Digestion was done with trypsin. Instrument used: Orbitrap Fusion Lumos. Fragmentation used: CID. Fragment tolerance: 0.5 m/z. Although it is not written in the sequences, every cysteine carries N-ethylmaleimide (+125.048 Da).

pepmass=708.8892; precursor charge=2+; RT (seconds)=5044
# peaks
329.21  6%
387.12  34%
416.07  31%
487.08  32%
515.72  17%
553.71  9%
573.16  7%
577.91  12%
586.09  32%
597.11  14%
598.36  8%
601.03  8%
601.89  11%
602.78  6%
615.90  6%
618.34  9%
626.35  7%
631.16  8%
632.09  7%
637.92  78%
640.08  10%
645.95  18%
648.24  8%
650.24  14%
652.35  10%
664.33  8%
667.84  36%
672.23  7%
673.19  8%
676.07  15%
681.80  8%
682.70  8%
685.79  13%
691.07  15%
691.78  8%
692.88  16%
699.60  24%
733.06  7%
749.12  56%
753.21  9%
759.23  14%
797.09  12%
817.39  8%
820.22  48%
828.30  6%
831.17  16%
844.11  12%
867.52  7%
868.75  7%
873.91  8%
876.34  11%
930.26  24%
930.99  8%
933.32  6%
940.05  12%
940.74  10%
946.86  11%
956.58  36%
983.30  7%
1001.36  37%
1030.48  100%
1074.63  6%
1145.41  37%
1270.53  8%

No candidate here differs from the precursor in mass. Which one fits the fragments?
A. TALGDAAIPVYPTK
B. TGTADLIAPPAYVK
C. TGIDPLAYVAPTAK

C - TGIDPLAYVAPTAK.

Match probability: 0.99
Annotated peaks: 416.07 y4, 487.08 y5, 586.09 y6, 749.12 y7, 820.22 y8, 933.32 y9, 1030.48 y10, 515.72 y10(2+), 1145.41 y11, 573.16 y11(2+), 387.12 b4, 597.11 b6, 831.17 b8, 930.26 b9, 1001.36 b10, 1270.53 b13, 650.24 b7-18, 983.30 b10-18, 699.60 parent-18(2+)